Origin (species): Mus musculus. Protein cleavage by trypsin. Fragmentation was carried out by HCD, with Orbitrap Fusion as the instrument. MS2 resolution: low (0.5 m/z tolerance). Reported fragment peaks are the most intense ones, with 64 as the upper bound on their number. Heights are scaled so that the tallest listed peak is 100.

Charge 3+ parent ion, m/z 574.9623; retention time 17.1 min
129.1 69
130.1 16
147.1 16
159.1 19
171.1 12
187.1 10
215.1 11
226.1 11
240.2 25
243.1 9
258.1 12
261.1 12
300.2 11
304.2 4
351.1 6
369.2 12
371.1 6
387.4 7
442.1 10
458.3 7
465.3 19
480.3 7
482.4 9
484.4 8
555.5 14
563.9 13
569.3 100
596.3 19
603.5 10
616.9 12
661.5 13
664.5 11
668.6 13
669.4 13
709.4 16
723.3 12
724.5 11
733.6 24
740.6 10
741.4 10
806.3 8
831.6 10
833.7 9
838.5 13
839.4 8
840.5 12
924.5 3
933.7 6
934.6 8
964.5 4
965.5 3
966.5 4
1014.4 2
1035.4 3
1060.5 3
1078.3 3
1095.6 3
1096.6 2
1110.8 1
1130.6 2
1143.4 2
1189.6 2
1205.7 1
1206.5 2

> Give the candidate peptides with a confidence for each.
{"EKEIQEKELMGFNK": "99%"}

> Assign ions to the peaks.
129.1  y1-H2O
147.1  y1
240.2  b2-H2O
243.1  y2-H2O
258.1  b2
261.1  y2
369.2  b3-H2O
387.4  b3
465.3  y4
482.4  b4-H2O or b12-H2O^3+
555.5  b9-H2O^2+
569.3  precursor-H2O^3+
596.3  y5
603.5  y10-H2O^2+
709.4  y6
723.3  b12-NH3^2+ or b12-H2O^2+
733.6  y12^2+
838.5  y7
839.4  y7 iso1
966.5  y8
1095.6  y9
1096.6  y9 iso1

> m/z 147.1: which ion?
The signal at m/z 147.1 corresponds to y1, namely the last residue (K), charge 1+.